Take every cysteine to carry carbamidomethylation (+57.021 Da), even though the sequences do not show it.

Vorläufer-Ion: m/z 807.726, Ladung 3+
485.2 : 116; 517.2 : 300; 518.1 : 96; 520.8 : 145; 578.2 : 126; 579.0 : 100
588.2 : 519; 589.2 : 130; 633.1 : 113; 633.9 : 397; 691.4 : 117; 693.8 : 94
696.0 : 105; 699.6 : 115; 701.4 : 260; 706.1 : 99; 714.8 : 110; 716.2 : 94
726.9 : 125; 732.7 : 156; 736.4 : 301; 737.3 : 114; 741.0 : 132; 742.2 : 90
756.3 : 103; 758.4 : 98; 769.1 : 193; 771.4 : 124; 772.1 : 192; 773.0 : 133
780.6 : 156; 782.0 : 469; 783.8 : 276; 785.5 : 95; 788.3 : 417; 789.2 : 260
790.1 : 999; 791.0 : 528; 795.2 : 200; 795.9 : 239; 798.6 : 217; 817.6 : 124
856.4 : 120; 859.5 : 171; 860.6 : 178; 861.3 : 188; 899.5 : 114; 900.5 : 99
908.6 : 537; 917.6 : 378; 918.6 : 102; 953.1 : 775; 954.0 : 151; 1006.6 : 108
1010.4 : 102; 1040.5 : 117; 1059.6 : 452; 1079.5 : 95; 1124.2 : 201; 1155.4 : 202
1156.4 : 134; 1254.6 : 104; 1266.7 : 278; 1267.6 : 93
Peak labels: 517.2 y4, 588.2 y5 +A, 701.4 y6 +L, 788.3 y7 +S, 859.5 y8 +A, 1006.6 y9 +F, 1266.7 y11 +PY, 633.9 y11++, 691.4 y12++ +D, 726.9 y13++ +A, 783.8 y14++ +L, 485.2 b9++, 520.8 b10++ +A, 1155.4 b11 +D, 578.2 b11++, 782.0 b14++ +PYF, 817.6 b15++ +A, 861.3 b16++ +S, 917.6 b17++ +L, 953.1 b18++ +A, 1010.4 b19++ +N, 1059.6 b20++ +V, 1124.2 b21++ +E, 518.1 y4 M+1, 589.2 y5 M+1, 789.2 y7 M+1, 1156.4 b11 M+1, 1267.6 y11 M+1
Candidate sequences:
* DRPSAEEALADPYFASLANVER (very high)
Modified residues: none | Chemical formula: C105H161N29O37 | Theoretical neutral mass: 2420.1608 Da | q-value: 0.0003 | Measured neutral mass: 2420.156 Da

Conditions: The proteins had been digested by trypsin. Fragmented using CID. Fragment masses are of low resolution, good to about 0.5 m/z.